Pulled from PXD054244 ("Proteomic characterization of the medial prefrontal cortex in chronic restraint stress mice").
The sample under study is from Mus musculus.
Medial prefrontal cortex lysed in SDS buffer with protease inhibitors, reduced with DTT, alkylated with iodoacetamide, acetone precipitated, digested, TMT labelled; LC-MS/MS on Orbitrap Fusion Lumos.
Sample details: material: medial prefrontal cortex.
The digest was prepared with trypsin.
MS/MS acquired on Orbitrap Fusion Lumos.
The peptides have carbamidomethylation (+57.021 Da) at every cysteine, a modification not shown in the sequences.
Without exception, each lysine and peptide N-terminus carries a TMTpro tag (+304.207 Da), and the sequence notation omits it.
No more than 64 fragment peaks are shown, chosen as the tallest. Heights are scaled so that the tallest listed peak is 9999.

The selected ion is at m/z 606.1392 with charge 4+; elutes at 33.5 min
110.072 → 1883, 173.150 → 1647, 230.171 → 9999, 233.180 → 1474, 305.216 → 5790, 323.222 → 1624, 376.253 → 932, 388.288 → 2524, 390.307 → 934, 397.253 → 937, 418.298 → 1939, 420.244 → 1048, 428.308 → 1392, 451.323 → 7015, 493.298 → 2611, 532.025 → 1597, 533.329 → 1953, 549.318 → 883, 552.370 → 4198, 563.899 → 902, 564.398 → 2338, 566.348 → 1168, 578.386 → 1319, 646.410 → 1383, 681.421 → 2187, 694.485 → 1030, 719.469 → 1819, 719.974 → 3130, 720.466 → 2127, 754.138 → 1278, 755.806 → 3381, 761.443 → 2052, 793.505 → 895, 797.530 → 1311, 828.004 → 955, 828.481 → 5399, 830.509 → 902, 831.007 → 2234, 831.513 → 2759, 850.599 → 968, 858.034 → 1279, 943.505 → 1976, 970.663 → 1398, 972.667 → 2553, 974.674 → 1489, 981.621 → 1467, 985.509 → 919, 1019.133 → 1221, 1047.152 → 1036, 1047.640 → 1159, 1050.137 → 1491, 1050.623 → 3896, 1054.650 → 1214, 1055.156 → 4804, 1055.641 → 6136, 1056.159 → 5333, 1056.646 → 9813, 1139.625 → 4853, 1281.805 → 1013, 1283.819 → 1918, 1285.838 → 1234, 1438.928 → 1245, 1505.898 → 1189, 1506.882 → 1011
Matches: {"LKKPVDFETK": "99%"}
Molecular formula: C88[13C]28H193N17[15N]8O28; Calculated mass: 2420.5149 Da; Precursor error: +5.3 ppm; Explained intensity: 26%; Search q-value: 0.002; Protein's organism: Mus musculus; Precursor neutral mass: 2420.528 Da; Order not fixed by the main ion series: P4-V5
Ion assignments:
451.323 y1
552.370 y2
681.421 y3
828.481 y4
943.505 y5
1139.625 y7
418.298 b1
850.599 b2
428.308 b3(3+)
797.530 b6(2+)
532.025 b6(3+)
390.307 a1
305.216 intact tag